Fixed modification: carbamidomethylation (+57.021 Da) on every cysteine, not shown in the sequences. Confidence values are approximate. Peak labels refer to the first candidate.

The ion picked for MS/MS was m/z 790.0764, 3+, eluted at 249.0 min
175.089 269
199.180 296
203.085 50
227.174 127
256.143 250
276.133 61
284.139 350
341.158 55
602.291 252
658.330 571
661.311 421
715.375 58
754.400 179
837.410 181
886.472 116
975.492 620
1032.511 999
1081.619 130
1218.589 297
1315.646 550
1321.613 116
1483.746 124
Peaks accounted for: {"1032.511": "y8", "975.492": "y7", "658.330": "y10^2+", "1315.646": "y10", "284.139": "internal PW", "1218.589": "y9", "199.180": "a2", "602.291": "y4", "256.143": "internal PW-28", "754.400": "b7-18", "227.174": "b2", "1483.746": "y12", "715.375": "y5", "341.158": "internal PWG"}
Proposed peptides:
1. ILETDLSLPAPWGPYLYYTR (90%)
Mods: none; Formula: C114H166N24O31; Monoisotopic mass: 2367.2151 Da; Mass error: -3.3 ppm; Bonds covered: 8 of 19; From protein: Peptidase (PP_4583, Q88E83); Species: Pseudomonas putida; Measured neutral mass: 2367.207 Da; Residues the ladder does not order: E3-L8, P9-A10, P14-Y15, Y17-R20

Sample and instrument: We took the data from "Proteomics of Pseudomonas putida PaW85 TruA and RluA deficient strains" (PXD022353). Origin (species): Pseudomonas putida KT2440. Sample details: strain: PaW85 (KT2440 isogenic); material: whole cells; genotype: rluA deletion; medium: M9 glucose + casamino acids; time: mid-log phase. Proteolysis was carried out with trypsin. Spectrometer: LTQ Orbitrap XL.